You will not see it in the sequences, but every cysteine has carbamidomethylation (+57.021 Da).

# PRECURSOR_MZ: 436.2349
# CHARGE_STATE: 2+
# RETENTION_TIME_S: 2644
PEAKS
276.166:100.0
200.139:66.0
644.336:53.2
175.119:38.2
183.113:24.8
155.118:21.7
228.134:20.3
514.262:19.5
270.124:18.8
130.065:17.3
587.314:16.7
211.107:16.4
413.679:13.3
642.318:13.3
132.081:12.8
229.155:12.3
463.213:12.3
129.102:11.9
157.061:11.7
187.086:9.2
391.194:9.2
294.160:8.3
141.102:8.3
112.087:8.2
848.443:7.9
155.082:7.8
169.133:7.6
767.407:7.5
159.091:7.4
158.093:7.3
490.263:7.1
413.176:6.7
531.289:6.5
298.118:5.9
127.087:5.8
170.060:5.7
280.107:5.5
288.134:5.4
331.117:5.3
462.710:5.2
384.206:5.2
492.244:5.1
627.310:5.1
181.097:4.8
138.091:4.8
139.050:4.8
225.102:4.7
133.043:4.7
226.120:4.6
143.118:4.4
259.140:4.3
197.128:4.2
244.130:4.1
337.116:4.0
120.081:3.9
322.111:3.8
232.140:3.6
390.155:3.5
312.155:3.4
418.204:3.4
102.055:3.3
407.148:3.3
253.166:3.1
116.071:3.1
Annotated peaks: 276.166 is y2, 200.139 is a2, 644.336 is y6, 175.119 is y1, 228.134 is b2, 587.314 is y5, 211.107 is b2-NH3, 391.194 is y3, 294.160 is y5++, 112.087 is imm R-NH3, 155.082 is internal-GP, 169.133 is internal-PV-CO, 158.093 is y1-NH3, 490.263 is y4, 127.087 is internal-GP-CO, 627.310 is y6-NH3, 259.140 is y2-NH3, 197.128 is internal-PV, 312.155 is internal-PVD
Rank 1: NLGPVDTR (near certain, 99%)
Mods: none
Precursor mass error: -0.8 ppm
Explained intensity: 52%
Cleavages seen: 6 of 7
Source protein: ATP synthase subunit beta, chloroplastic (atpB, P19366)
Protein positions: 120-127
Neutral mass: 870.455 Da
Termini: one end was not made by the enzyme
Order not shown by the fragments: N1-L2

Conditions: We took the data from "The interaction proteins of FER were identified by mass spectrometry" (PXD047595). Taxonomy: Arabidopsis thaliana. The proteins underwent trypsin digestion. Fragmentation was carried out by HCD, with Q Exactive Plus as the instrument.